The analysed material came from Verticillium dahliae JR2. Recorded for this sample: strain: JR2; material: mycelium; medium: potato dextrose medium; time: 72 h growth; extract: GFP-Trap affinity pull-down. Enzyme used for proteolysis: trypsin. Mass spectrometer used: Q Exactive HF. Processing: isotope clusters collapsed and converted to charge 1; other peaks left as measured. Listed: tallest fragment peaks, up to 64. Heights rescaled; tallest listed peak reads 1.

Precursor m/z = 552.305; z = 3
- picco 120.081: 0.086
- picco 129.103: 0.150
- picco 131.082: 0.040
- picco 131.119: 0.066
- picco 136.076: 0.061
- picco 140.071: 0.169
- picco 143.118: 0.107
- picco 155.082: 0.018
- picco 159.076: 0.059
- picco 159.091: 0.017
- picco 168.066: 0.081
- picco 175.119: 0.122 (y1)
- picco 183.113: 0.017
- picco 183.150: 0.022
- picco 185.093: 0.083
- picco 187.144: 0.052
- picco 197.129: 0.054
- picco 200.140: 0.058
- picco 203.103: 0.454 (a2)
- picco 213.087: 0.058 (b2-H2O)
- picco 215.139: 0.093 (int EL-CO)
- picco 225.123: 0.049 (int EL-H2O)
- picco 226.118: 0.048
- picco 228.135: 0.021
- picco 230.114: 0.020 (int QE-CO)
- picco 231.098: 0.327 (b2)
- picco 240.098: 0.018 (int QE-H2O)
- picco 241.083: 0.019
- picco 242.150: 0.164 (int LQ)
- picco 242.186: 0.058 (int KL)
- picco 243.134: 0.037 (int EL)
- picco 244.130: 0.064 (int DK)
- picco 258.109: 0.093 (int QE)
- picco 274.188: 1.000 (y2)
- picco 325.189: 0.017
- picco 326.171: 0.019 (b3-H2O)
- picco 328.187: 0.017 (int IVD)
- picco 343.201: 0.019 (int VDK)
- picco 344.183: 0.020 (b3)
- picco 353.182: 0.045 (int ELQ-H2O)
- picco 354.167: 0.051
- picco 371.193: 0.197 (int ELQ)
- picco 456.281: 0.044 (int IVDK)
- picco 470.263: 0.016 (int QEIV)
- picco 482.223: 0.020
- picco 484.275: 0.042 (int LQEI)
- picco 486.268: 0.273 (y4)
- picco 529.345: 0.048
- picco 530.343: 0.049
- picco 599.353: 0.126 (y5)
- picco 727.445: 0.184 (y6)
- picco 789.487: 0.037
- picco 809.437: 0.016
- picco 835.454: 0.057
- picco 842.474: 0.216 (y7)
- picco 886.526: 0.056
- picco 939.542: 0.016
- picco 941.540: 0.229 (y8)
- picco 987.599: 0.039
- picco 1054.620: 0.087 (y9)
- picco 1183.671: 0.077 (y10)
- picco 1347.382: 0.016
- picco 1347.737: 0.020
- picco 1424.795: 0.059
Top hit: TELQEIVDKLPDVR, probability 99%
Share of listed intensity explained: 71% | Bonds covered: 11 of 13 | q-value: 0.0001 | Protein match: ATP-dependent RNA helicase (BJF96_g3475, A0A444S998) | Protein positions: 259-272 | Taxon: Verticillium dahliae | Precursor neutral mass: 1653.893 Da | Residues whose order the peaks leave open: T1-E2, P11-D12